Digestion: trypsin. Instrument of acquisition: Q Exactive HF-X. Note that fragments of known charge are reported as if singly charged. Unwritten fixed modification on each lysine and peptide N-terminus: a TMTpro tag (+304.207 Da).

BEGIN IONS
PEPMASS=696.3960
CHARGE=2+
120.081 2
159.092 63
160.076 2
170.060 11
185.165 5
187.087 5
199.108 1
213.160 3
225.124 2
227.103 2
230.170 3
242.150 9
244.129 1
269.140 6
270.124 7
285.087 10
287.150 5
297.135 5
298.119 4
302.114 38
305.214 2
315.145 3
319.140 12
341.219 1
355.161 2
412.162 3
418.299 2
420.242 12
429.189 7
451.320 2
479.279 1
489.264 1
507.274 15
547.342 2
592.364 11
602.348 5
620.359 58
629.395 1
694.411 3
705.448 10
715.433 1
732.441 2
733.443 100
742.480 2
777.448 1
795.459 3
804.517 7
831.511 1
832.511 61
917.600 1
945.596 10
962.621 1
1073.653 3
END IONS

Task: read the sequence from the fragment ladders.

The precursor sits at m/z 696.3960 with charge 2+, so the neutral mass is 1390.777 Da.

b ladder, read from the N-terminal end, beginning with a proton (1.007):
b1 420.242: +419.235 = D with the terminal +304.21
b2 507.274: +87.032 = S
b3 620.359: +113.085 = L/I
b4 733.443: +113.084 = L/I
b5 832.511: +99.068 = V
b6 945.596: +113.085 = L/I
b7 1073.653: +128.057 = Q
(MH+ - H2O) less the final b ion: 300.12 = possibly H + Y, or N + W (order not shown)

What the steps support is DSLLVLQ[300.12 Da]; they leave the rest open. Any L could be I.

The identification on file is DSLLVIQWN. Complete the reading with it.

Gap 300.12 -> WN (300.122)
The peptide's calculated mass is 1390.778 Da.

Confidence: high
Labelled peaks: y2 319.140; b1 420.242; b2 507.274; b3 620.359; b4 733.443; b5 832.511; b6 945.596; b7 1073.653; y2-NH3 302.114; y3-H2O 429.189; b2-H2O 489.264; b3-H2O 602.348; b4-H2O 715.433; a2 479.279; a3 592.364; a4 705.448; a5 804.517; a6 917.600; int(LV-CO) 185.165; int(LV) 213.160; int(IQ) 242.150; int(QW-CO) 287.150; int(QW) 315.145; int(VIQ) 341.219; imm. W 159.092; intact tag 305.214